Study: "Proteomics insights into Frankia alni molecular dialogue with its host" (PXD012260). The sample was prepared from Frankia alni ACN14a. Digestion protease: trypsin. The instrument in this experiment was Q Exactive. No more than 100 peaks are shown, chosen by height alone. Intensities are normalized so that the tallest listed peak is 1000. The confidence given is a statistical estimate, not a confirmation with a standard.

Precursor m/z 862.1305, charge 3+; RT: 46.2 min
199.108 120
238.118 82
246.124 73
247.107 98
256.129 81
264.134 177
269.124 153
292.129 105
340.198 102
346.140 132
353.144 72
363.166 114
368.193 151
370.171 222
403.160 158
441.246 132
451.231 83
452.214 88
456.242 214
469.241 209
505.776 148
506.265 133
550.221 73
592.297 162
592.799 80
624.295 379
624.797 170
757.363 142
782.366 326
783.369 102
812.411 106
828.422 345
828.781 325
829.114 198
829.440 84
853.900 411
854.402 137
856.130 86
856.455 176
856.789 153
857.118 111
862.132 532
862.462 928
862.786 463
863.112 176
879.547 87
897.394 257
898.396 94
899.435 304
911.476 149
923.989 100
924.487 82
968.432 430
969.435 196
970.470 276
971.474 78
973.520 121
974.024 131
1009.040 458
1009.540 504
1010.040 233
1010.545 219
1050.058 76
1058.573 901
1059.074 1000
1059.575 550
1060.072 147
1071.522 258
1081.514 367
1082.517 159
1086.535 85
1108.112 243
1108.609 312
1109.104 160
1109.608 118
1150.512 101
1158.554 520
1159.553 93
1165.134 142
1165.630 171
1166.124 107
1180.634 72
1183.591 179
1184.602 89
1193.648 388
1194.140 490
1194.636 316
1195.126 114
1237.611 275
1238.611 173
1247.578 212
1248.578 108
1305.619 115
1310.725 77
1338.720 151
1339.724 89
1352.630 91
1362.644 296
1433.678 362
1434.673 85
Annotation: 782.366 is y6 | 897.394 is y7 +D | 968.432 is y8 +A | 1081.514 is y9 +I | 1237.611 is y11 +GV | 1352.630 is y12 +D | 923.989 is y16^2+ | 973.520 is y17^2+ +V | 1009.040 is y18^2+ +A | 1058.573 is y19^2+ +V | 1108.112 is y20^2+ +V | 1165.134 is y21^2+ +N | 1193.648 is y22^2+ +G | 199.108 is b2 +TP | 256.129 is b3 +G | 370.171 is b4 +N | 469.241 is b5 +V | 1050.058 is y19-NH3^2+ | 238.118 is b3-H2O | 353.144 is b4-NH3 | 451.231 is b5-H2O | 452.214 is b5-NH3 | 441.246 is a5 | 856.130 is precursor-H2O^3+ | 856.455 is precursor-NH3^3+ | 862.132 is precursor^3+ | 269.124 is internal-PGN | 368.193 is internal-PGNV | 783.369 is y6 iso1 | 856.789 is precursor-NH3^3+ iso1 | 857.118 is precursor-NH3^3+ iso2 | 862.462 is precursor^3+ iso1 | 898.396 is y7 iso1 | 924.487 is y16^2+ iso1 | 969.435 is y8 iso1 | 974.024 is y17^2+ iso1 | 1009.540 is y18^2+ iso1 | 1010.040 is y18^2+ iso2 | 1010.545 is y18^2+ iso3 | 1059.074 is y19^2+ iso1 | 1059.575 is y19^2+ iso2 | 1060.072 is y19^2+ iso3 | 1082.517 is y9 iso1 | 1108.609 is y20^2+ iso1 | 1109.104 is y20^2+ iso2 | 1109.608 is y20^2+ iso3 | 1165.630 is y21^2+ iso1 | 1166.124 is y21^2+ iso2 | 1194.140 is y22^2+ iso1 | 1194.636 is y22^2+ iso2 | 1238.611 is y11 iso1
Candidate: TPGNVVAVRPLKDGVIADFETTER
P(correct): 99%
Mods: none | Chemical formula: C113H186N32O37 | Calculated mass: 2583.3657 Da | Precursor error: +1.5 ppm | Cleavages seen: 13 of 23 | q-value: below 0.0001 | Protein: Cell shape-determining protein MreB (mreB, Q0RPG7) | Residues: 50-73 | Taxon: Frankia alni | Measured neutral mass: 2583.370 Da | Residues whose order the peaks leave open: T1-P2, R9-K12, G14-V15, F19-R24
Likely co-fragmented peptide: QYAGFSTAAASNAFYR, charge 2, m/z 862.91; its peaks: 292.129 is b2 | 363.166 is b3 | 757.363 is y6 | 899.435 is y8 | 970.470 is y9 | 1071.522 is y10 | 1158.554 is y11 | 1305.619 is y12 | 1362.644 is y13 | 1433.678 is y14